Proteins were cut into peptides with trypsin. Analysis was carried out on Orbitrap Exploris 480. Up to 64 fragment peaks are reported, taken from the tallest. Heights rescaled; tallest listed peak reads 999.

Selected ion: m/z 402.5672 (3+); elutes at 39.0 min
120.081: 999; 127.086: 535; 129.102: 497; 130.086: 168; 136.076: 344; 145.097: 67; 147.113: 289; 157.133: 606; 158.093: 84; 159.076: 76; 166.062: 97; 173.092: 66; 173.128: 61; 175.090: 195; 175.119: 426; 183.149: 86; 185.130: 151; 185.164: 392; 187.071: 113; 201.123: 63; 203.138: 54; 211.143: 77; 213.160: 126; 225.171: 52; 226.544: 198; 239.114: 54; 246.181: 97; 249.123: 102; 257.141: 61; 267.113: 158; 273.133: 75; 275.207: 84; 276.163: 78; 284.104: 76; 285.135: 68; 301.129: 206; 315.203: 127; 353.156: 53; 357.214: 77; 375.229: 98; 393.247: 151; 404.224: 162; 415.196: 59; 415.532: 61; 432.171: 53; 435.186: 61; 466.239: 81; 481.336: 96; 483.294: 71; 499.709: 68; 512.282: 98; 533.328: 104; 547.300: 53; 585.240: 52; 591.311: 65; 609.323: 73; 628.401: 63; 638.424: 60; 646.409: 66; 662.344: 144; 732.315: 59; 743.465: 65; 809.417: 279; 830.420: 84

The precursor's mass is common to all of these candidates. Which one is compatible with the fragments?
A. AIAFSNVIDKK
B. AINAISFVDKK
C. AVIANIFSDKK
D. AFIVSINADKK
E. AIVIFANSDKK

Final answer: E, AIVIFANSDKK. b and y ion matches: 3 for A, 4 for B, 2 for C, 2 for D and 6 for E.

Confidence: 99%
Labelled peaks:
* 147.113 = y1
* 275.207 = y2
* 591.311 = y5
* 662.344 = y6
* 809.417 = y7
* 185.130 = b2
* 129.102 = y1-H2O
* 130.086 = y1-NH3
* 157.133 = a2
* 120.081 = imm(F)